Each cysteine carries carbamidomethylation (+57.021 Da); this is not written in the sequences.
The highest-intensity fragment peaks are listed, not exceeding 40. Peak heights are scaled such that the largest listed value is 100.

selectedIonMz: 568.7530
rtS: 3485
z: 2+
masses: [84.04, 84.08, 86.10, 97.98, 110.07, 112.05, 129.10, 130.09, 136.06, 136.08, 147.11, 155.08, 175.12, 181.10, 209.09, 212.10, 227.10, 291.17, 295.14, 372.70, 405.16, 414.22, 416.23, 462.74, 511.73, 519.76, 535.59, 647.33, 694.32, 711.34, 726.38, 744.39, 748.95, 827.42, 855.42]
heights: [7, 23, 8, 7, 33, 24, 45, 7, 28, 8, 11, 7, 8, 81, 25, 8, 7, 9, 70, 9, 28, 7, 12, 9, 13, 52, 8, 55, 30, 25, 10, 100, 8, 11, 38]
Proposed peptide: GGPT(ph)PPGTTSGK (98%)
Elemental formula: C44H74N13O20P | Calculated monoisotopic mass: 1135.4911 Da | Precursor mass error: +0.3 ppm | Explained intensity: 54% | Cleavages seen: 6 of 11 | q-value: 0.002 | From protein: K Homology domain-containing protein (pes-4, Q95Y67) | Residues: 400-411 | Species: Caenorhabditis elegans | Residues the ladder does not order: P6-T9, S10-G11
Explained peaks: y1 at 147.11, y3 at 291.17, y7 at 647.33, y8 at 744.39, y8(2+) at 372.70, y10(2+) at 511.73, b3 at 212.10, y1-H2O at 129.10, y1-NH3 at 130.09, y8-H2O at 726.38, y9-H3PO4 at 827.42, y9-H3PO4(2+) at 414.22, y10-H3PO4(2+) at 462.74, b4-H3PO4 at 295.14, prec-H3PO4(2+) at 519.76, int. GP at 155.08, imm(K-NH3) at 84.08

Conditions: The sample under study is from Caenorhabditis elegans. Young adult worms sonicated in PTS buffer; biotinylated proteins enriched on streptavidin agarose; reduced, alkylated, trypsin digested, detergent removed, C18 desalted. For digestion, trypsin was used. Precursors were fragmented using HCD; instrument: Q Exactive HF.